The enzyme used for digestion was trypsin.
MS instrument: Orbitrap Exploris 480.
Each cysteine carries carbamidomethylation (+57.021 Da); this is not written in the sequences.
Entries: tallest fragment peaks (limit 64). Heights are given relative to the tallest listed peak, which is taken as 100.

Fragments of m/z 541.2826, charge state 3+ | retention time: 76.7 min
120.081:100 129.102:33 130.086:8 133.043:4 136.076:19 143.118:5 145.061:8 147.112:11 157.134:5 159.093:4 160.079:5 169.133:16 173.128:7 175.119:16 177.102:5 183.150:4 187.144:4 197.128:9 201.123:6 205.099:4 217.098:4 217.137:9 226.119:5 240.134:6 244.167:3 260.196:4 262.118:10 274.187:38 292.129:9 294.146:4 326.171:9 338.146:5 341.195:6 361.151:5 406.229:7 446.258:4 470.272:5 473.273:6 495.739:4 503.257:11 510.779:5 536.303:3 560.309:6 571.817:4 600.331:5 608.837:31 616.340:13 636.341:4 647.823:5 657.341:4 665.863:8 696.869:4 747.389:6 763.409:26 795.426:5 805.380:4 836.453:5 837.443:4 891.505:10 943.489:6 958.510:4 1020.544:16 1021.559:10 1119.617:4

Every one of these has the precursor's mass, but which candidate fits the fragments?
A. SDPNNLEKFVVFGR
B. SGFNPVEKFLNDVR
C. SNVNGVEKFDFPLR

B

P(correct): 0.99
Annotation:
120.081,imm. F
274.187,y2
608.837,y10^2
763.409,y6
175.119,y1
1020.544,y8
169.133,internal-PV-CO
616.340,y5
503.257,y4
891.505,y7
262.118,internal-FN
197.128,internal-PV
326.171,internal-PVE
292.129,b3
145.061,b2
665.863,y11^2
560.309,y9^2
510.779,y8^2
657.341,y11-NH3^2
1119.617,y9
446.258,y7^2